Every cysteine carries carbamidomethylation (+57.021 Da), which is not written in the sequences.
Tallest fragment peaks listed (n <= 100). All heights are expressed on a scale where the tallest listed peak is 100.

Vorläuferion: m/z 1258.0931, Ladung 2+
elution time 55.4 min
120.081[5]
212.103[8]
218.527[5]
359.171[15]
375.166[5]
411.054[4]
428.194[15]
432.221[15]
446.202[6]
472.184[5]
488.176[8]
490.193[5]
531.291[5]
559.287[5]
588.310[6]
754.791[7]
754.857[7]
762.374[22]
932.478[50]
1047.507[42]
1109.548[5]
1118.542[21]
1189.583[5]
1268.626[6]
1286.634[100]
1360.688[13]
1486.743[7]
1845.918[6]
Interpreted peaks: 1286.634 [y16], 932.478 [y12], 1047.507 [y13], 762.374 [y10], 1118.542 [y14], 432.221 [y6], 359.171 [int(PNF)], 212.103 [int(PN)], 1486.743 [y18], 588.310 [y8], 446.202 [int(PNFS)], 1268.626 [y16-H2O], 1189.583 [y15], 490.193 [b5-H2O], 531.291 [y7], 559.287 [int(PNFSL)], 375.166 [int(YPN)], 120.081 [Imm-F]
First choice: ESGFSYPNFSLPAAN(+0.98)GLSSGVGGGGGK
Match confidence: 0.90
Elemental formula: C110H163N29O39
Calculated mass: 2514.1663 Da
Matched intensity: 82%
Bond coverage: 10 of 26
Source protein: Nuclear pore complex protein Nup153 (NUP153, P49790)
Protein positions: 422-448
Organism: Homo sapiens
Observed mass: 2514.172 Da
Order not shown by the fragments: E1-F9, S10-L11, G16-L17, G22-K27

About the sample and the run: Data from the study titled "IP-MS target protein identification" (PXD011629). Sample conditions: material: SDS-PAGE gel band of immunoprecipitate; treatment: immunoprecipitation with monoclonal antibody; extract: antibody pull-down, in-gel digest. For digestion, trypsin was used. Precursors were fragmented using HCD.